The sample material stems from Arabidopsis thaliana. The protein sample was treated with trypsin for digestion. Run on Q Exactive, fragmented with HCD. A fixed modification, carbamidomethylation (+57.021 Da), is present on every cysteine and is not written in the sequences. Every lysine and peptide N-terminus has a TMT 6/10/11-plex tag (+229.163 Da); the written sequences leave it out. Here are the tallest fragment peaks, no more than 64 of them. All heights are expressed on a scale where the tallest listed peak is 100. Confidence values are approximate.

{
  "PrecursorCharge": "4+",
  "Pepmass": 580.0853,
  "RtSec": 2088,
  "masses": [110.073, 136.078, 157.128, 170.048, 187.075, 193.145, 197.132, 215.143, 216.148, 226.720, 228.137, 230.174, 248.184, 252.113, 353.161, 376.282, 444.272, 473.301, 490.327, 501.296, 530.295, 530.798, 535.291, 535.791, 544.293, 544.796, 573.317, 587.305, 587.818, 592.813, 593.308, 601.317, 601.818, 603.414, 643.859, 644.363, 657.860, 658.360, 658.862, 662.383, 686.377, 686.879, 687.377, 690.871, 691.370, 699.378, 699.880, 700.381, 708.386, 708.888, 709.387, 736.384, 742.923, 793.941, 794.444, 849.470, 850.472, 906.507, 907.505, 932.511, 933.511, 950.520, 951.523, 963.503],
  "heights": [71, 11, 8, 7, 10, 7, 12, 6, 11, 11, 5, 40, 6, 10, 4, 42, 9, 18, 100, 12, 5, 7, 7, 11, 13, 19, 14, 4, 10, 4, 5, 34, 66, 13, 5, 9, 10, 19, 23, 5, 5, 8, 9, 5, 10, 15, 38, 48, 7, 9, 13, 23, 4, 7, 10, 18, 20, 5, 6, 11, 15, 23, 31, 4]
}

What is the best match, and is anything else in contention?
VDEYITHNLTLGEINK - 0.99

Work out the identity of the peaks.
- y1, 376.282
- y2, 490.327
- y3, 603.414
- b2, 444.272
- b3, 573.317
- b4, 736.384
- b5, 849.470
- b6, 950.520
- b7²⁺, 544.293
- b8²⁺, 601.317
- b9²⁺, 657.860
- b10²⁺, 708.386
- y2-NH3, 473.301
- b6-H2O, 932.511
- b7-H2O²⁺, 535.291
- b10-H2O²⁺, 699.378
- int GE, 187.075
- int IT-H2O, 197.132
- int IT, 215.143
- int NL, 228.137
- int HN, 252.113
- int THN, 353.161
- imm(H), 110.073
- imm(Y), 136.078
- intact tag, 230.174
- b10²⁺ M+1, 708.888
- b10²⁺ M+2, 709.387

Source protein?
Alcohol dehydrogenase class-3 (ADH2, Q96533), residues 345 to 360; the same sequence is also encoded elsewhere (other genes: 3).

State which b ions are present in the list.
b2, b3, b4, b5, b6, b7, b8, b9 and b10.

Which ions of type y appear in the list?
y1, y2 and y3.

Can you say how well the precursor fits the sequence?
The error is +16.8 ppm, given a calculated m/z of 580.0756.